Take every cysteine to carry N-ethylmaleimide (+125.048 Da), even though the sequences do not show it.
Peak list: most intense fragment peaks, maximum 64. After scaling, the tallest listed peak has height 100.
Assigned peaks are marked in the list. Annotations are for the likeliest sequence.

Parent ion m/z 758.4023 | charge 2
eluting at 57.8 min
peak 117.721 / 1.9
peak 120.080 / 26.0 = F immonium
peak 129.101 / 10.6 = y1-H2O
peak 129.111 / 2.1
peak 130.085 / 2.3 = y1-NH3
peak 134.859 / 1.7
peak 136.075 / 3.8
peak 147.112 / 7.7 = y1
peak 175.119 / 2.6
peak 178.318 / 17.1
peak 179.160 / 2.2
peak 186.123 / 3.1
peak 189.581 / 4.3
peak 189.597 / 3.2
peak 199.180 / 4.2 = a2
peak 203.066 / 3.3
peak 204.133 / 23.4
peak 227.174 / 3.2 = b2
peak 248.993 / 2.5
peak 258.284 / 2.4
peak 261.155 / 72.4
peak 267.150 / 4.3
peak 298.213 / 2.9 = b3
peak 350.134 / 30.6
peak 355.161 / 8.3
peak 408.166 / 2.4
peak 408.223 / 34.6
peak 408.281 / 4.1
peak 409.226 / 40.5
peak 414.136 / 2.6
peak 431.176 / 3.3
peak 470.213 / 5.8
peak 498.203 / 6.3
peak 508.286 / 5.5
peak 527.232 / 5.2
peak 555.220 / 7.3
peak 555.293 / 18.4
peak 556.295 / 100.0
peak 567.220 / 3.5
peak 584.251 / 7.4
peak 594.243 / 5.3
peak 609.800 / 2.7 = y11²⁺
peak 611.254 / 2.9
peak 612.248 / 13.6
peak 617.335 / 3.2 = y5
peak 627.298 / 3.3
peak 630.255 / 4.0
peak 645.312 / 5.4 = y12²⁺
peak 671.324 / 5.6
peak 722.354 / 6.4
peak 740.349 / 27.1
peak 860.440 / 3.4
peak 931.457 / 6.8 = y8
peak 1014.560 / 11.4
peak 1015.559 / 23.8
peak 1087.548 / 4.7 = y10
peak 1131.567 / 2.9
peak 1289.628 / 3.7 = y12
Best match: LLAMGVAQDHSVFK
Posterior probability: 0.90
PTMs: none | Mass error: -1.0 ppm | Explained intensity: 13%

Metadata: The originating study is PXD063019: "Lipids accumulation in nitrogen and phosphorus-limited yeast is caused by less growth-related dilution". The study's record names Yarrowia lipolytica and Rhodotorula toruloides. The protease used was trypsin. Fragmentation: HCD.